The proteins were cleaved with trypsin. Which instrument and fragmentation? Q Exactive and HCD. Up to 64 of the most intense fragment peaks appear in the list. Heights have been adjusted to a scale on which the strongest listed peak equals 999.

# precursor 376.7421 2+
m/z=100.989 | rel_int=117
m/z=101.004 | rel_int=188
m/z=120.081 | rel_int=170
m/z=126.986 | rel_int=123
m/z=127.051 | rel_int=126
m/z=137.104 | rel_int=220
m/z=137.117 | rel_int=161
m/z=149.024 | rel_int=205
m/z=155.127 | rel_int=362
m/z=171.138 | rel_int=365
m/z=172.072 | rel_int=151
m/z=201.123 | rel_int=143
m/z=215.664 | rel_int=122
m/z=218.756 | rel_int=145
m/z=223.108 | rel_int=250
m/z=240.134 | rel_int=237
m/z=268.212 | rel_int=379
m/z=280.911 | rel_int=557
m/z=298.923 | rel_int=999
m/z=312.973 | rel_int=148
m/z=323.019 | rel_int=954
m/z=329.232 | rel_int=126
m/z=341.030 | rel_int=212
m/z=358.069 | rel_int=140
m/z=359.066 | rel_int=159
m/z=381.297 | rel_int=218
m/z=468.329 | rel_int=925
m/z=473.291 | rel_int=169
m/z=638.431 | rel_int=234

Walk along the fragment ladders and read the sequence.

At charge 2+, a precursor m/z of 376.7421 gives a neutral mass of 751.470 Da.

y ladder, read from the C-terminal end, beginning with water plus a proton (19.018):
y1 155.127: +136.109 = K(+8.01)
y2 268.212: +113.085 = L/I
y3 381.297: +113.085 = L/I
y4 468.329: +87.032 = S
y6 638.431: +170.102 = perhaps A + V, or G + L/I (order unknown)
From the last y ion to the intact peptide (MH+): 114.05 = N

Partial sequence: N<170.102>SLLK(+8.01). Read L as L or I.

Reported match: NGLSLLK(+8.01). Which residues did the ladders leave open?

170.102 Da is GL, whose residues add up to 170.106.
Calculated mass 751.468 Da; observed 751.470 Da.

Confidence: 99%
Peak annotations: 137.117 = y1-H2O | 155.127 = y1 | 172.072 = b2 | 268.212 = y2 | 381.297 = y3 | 468.329 = y4 | 638.431 = y6